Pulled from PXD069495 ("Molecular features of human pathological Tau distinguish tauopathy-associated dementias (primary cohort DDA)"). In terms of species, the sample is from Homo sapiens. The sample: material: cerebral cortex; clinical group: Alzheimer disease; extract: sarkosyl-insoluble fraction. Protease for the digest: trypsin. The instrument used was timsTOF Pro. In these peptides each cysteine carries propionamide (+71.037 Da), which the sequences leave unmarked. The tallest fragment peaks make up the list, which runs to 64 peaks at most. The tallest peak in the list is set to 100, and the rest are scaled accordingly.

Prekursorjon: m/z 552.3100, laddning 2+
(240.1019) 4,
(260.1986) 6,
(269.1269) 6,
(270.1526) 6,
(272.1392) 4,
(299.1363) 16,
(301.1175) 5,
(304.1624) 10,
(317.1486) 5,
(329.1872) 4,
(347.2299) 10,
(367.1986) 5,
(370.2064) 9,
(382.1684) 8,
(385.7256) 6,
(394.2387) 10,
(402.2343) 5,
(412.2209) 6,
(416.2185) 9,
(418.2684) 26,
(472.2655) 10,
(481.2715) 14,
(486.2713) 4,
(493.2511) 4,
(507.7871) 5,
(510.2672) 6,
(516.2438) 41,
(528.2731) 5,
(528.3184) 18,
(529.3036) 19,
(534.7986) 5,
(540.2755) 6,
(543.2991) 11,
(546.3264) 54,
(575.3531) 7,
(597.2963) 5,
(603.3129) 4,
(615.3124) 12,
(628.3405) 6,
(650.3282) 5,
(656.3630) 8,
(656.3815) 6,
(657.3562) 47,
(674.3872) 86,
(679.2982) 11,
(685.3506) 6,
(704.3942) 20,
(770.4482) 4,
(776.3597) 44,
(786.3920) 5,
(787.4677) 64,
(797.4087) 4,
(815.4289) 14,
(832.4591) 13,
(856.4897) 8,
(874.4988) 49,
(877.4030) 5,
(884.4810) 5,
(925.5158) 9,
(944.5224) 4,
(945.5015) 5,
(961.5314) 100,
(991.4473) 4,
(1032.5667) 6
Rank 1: AASSLQQASLK, firm, 99%
PTMs: none; Calculated mass: 1102.5982 Da; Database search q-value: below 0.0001; Source protein: Stress-70 protein, mitochondrial (HSPA9, P38646); Residues: 636-646; Protein's organism: Homo sapiens; Precursor neutral mass: 1102.605 Da; Termini: one end was not made by the enzyme; Stretches of unproven order: L10-K11
What each peak is: 260.1986 -> y2 | 347.2299 -> y3 | 418.2684 -> y4 | 546.3264 -> y5 | 674.3872 -> y6 | 787.4677 -> y7 | 394.2387 -> y7++ | 874.4988 -> y8 | 961.5314 -> y9 | 481.2715 -> y9++ | 1032.5667 -> y10 | 317.1486 -> b4 | 528.3184 -> y5-H2O | 529.3036 -> y5-NH3 | 656.3815 -> y6-H2O | 657.3562 -> y6-NH3 | 329.1872 -> y6-NH3++ | 770.4482 -> y7-NH3 | 385.7256 -> y7-NH3++ | 856.4897 -> y8-H2O | 944.5224 -> y9-NH3 | 472.2655 -> y9-H2O++ | 507.7871 -> y10-H2O++ | 299.1363 -> b4-H2O | 412.2209 -> b5-H2O | 540.2755 -> b6-H2O | 543.2991 -> p-H2O++ | 416.2185 -> SSLQ internal